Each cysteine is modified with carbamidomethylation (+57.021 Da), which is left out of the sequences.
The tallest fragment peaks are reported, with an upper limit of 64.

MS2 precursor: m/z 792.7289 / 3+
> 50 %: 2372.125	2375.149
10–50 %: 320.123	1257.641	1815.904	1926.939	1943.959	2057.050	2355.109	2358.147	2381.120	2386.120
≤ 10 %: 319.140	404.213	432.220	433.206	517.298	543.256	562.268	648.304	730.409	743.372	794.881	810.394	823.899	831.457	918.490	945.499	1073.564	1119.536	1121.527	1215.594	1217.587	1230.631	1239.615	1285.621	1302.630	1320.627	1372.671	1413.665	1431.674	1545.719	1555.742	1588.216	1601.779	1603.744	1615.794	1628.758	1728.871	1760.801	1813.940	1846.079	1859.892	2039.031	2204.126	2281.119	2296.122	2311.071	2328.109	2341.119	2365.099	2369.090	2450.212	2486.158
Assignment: NGFIQSLK(fo)DDPSQSTNVLGEAK, unlikely; else NGFIQS(fo)LKDDPSQSTNVLGEAK, unlikely
Too few site-determining ions to place the modification firmly.
Measured neutral mass: 2375.165 Da
Fragment annotation for the leading candidate:
* 319.14 = b3
* 404.21 = y4
* 432.22 = b4
* 517.30 = y5
* 543.26 = b5-NH3
* 730.41 = y7
* 743.37 = b7-NH3
* 831.46 = y8
* 918.49 = y9
* 1230.63 = y12
* 1545.72 = b14
* 1628.76 = b15-H2O
* 1760.80 = b16
* 1859.89 = b17
* 1926.94 = y18-H2O

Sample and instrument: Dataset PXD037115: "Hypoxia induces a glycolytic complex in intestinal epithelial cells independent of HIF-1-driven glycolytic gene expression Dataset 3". Species: Homo sapiens. Recorded for this sample: strain: Caco-2; material: cells. The protease used was trypsin. Instrument of acquisition: Q Exactive. Note that fragments of known charge are reported as if singly charged.